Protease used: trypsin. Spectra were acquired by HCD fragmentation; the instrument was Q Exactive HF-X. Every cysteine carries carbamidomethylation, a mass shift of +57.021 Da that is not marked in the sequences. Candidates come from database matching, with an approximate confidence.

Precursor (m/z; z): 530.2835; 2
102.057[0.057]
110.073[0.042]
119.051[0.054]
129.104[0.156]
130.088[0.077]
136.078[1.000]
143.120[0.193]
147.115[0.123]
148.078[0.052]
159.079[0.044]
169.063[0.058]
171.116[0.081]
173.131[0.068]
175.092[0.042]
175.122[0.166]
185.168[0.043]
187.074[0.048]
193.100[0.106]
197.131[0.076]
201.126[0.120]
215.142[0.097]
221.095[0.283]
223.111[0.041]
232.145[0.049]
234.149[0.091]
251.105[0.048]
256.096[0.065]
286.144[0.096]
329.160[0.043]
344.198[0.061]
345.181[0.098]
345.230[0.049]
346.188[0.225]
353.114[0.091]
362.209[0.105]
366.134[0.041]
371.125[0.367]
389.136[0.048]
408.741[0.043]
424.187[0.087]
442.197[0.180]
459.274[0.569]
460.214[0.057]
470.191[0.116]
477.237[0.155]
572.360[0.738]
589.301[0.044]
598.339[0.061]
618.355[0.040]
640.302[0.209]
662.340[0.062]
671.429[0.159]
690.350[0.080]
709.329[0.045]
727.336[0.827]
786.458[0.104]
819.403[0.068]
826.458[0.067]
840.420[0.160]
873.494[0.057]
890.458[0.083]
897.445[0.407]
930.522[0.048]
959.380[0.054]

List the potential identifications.
1. EGSDVIINGR (99%)

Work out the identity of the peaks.
102.06	a1
159.08	a2
169.06	b2-H2O
175.12	y1
187.07	b2
232.15	y2
256.10	b3-H2O
329.16	y3-NH3
346.19	y3
371.13	b4-H2O
389.14	b4
459.27	y4
470.19	b5-H2O
572.36	y5
671.43	y6
786.46	y7
873.49	y8
930.52	y9
Likely also present: YGISYDQSK/2 at m/z 530.76, with y1 147.12, b2 221.10, y2 234.15, y3 362.21, y4 477.24, y5 640.30, y6 727.34, y7 840.42, y8 897.45